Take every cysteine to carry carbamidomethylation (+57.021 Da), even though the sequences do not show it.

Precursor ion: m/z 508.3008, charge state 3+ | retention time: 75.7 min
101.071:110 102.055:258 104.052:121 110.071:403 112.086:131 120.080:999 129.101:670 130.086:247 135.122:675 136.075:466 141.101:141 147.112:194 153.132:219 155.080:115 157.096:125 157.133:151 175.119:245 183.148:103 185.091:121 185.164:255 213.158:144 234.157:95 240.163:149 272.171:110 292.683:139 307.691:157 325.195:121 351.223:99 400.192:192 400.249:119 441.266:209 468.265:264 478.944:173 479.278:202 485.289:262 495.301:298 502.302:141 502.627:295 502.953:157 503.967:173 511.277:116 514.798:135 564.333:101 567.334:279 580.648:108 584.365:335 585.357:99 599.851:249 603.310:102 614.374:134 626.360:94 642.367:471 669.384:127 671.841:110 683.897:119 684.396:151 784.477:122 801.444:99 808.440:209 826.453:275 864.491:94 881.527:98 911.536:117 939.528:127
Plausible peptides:
* APRAVFPSIVGRPR (almost certain, 99%)
Elemental formula: C69H115N23O16
Calculated monoisotopic mass: 1521.8892 Da
Error: -5.7 ppm
Explained intensity: 58%
Precursor neutral mass: 1521.881 Da
Order not shown by the fragments: A1-R3, G11-R12
Marked peaks:
101.071 110 none
102.055 258 none
104.052 121 none
110.071 403 none
112.086 131 imm R-NH3
120.080 999 imm F
129.101 670 int(VG-CO)
130.086 247 none
135.122 675 none
136.075 466 none
141.101 141 a2
147.112 194 none
153.132 219 none
155.080 115 none
157.096 125 int(VG)
157.133 151 none
175.119 245 y1
183.148 103 none
185.091 121 int(PS)
185.164 255 int(IV-CO)
213.158 144 int(IV)
234.157 95 none
240.163 149 none
272.171 110 y2
292.683 139 y5^2+
307.691 157 none
325.195 121 b3
351.223 99 none
400.192 192 none
400.249 119 none
441.266 209 y8^2+
468.265 264 y4-NH3
478.944 173 none
479.278 202 none
485.289 262 y4
495.301 298 b5
502.302 141 precursor-H2O^3+
502.627 295 precursor-NH3^3+
502.953 157 none
503.967 173 none
511.277 116 none
514.798 135 y9^2+
564.333 101 y10^2+
567.334 279 y5-NH3
580.648 108 none
584.365 335 y5
585.357 99 none
599.851 249 y11^2+
603.310 102 none
614.374 134 a6
626.360 94 b12^2+
642.367 471 b6
669.384 127 y12-NH3^2+
671.841 110 none
683.897 119 none
684.396 151 none
784.477 122 y7
801.444 99 none
808.440 209 b8-H2O
826.453 275 b8
864.491 94 y8-NH3
881.527 98 y8
911.536 117 a9
939.528 127 b9

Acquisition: Organism: Homo sapiens. Proteomic profiling of the brain-metastatic breast cancer cell line 231-BR, looking for biomarkers and therapeutic targets of brain metastasis. The runs appear to be fractions or samples (S1-S4) with replicate injections. The method of fragmentation was HCD.